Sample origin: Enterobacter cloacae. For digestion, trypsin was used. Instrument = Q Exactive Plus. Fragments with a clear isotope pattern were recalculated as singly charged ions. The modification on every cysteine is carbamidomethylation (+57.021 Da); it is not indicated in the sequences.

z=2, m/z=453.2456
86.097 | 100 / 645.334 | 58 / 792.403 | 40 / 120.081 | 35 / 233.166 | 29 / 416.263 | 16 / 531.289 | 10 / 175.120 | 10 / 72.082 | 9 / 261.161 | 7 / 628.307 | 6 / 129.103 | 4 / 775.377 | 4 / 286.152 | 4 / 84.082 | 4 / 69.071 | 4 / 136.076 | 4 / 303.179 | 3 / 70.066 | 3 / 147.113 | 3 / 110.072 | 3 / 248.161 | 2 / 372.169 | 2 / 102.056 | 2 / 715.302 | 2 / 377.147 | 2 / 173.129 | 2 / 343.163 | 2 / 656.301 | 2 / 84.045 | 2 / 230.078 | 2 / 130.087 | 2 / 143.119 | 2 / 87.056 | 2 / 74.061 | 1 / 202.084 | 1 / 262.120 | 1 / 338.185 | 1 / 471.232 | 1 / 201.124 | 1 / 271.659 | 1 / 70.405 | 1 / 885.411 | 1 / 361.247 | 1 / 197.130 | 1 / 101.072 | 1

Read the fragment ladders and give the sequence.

For precursor m/z 453.2456 and charge 2+: neutral mass 904.477 Da.

Stepping through the y ions from the C-terminus, beginning from water plus a proton (19.018):
y1 175.120: +156.102 = R
y2 303.179: +128.059 = Q
y3 416.263: +113.084 = L/I
y4 531.289: +115.026 = D
y5 645.334: +114.045 = N
y6 792.403: +147.069 = F
Remainder from the last y ion to MH+: 113.08 = L/I

The peptide in the match is IFNDIQR, at 904.477 Da by calculation. Telling L from I takes more than these masses.

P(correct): 0.99
Assigned peaks: imm Q-NH3 = 84.045, imm L/I = 86.097, imm N = 87.056, imm Q = 101.072, imm F = 120.081, y1 = 175.120, ND-CO internal = 202.084, ND internal = 230.078, a2 = 233.166, b2 = 261.161, FN internal = 262.120, y2-NH3 = 286.152, y2 = 303.179, NDI internal = 343.163, FND internal = 377.147, y3 = 416.263, y4 = 531.289, y5-NH3 = 628.307, y5 = 645.334, y6-NH3 = 775.377, y6 = 792.403